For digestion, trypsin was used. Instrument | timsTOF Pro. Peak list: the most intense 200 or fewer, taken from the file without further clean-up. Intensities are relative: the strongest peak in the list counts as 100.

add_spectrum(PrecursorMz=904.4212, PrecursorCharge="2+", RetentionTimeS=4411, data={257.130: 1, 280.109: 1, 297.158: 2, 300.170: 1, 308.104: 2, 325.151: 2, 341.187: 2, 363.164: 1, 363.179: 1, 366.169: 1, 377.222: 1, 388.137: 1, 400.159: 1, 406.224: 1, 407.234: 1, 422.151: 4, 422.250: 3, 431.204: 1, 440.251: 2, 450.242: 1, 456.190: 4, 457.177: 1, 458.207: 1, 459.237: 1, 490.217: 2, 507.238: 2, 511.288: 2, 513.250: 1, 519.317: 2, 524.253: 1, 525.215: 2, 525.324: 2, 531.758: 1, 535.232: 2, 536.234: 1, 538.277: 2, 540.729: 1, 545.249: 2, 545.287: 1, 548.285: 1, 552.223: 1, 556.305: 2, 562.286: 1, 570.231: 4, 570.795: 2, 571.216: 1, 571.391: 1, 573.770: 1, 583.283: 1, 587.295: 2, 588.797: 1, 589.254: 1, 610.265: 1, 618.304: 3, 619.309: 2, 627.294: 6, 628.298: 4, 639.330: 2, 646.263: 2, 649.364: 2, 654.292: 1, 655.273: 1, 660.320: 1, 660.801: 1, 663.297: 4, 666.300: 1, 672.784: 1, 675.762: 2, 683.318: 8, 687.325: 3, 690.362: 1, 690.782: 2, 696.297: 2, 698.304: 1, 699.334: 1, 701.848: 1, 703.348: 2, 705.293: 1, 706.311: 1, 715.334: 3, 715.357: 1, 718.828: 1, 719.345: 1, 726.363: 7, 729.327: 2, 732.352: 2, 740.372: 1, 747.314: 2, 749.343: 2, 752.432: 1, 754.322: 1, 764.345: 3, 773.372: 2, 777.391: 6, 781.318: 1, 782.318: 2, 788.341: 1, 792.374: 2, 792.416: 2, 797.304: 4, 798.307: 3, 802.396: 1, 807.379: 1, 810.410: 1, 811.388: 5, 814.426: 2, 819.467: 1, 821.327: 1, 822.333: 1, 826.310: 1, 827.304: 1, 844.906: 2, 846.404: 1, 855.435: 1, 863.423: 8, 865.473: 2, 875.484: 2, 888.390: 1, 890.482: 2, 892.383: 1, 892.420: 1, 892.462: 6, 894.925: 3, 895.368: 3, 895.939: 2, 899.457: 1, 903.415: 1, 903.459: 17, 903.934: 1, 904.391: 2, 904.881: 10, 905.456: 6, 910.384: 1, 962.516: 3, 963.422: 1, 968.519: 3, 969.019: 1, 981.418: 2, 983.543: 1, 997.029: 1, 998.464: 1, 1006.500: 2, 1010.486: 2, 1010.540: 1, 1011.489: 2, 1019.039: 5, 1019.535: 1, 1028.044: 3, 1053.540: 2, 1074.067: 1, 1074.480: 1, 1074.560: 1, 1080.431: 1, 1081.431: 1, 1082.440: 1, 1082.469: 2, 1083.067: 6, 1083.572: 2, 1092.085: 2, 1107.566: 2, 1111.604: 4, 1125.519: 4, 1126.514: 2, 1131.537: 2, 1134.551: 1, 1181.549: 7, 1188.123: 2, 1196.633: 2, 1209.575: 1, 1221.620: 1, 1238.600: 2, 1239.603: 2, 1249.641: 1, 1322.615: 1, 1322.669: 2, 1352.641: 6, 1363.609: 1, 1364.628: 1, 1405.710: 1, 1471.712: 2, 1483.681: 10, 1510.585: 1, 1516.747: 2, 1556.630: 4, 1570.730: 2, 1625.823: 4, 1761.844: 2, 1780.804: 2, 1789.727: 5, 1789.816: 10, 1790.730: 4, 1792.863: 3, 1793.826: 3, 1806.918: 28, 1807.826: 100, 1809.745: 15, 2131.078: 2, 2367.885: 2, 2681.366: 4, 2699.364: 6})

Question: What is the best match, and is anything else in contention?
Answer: (-17.03)-QNVMNLDFHVSETYK 0.99

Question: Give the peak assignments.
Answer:
  627.29 y5
  726.36 y6
  863.42 y7
  1010.49 y8
  1125.52 y9
  1238.60 y10
  1352.64 y11
  1483.68 y12
  325.15 b3
  456.19 b4
  570.23 b5
  683.32 b6
  1082.47 b9
  1181.55 b10
  610.27 y5-NH3
  846.40 y7-NH3
  552.22 b5-H2O
  781.32 b7-NH3
  297.16 a3
  1807.83 precursor
  628.30 y5 13C
  1011.49 y8 13C
  1126.51 y9 13C
  1239.60 y10 13C